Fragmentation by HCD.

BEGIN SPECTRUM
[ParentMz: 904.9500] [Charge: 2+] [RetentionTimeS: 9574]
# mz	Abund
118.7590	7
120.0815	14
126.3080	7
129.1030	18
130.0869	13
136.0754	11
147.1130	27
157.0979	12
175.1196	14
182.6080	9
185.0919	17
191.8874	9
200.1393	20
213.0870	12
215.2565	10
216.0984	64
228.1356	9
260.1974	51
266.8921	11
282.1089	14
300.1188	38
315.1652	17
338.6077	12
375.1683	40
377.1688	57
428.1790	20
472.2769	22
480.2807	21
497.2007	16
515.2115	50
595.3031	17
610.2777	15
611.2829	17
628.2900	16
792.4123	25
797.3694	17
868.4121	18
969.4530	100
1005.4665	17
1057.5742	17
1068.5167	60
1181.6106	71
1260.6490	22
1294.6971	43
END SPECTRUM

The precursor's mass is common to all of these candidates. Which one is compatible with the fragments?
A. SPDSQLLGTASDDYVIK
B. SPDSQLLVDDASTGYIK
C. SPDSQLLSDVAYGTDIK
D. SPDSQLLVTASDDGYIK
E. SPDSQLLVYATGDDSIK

Select D (SPDSQLLVTASDDGYIK).

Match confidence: 0.99
Peak assignments: 129.10 y1-H2O | 130.09 y1-NH3 | 136.08 immonium Y | 147.11 y1 | 157.10 a2 | 185.09 b2 | 213.09 internal PD | 216.10 internal SQ | 260.20 y2 | 282.11 b3-H2O | 300.12 b3 | 428.18 internal PDSQ | 480.28 y4 | 497.20 b5-H2O | 515.21 b5 | 595.30 y5 | 610.28 b6-H2O | 628.29 b6 | 797.37 y7 | 868.41 y8 | 969.45 y9 | 1068.52 y10 | 1181.61 y11 | 1294.70 y12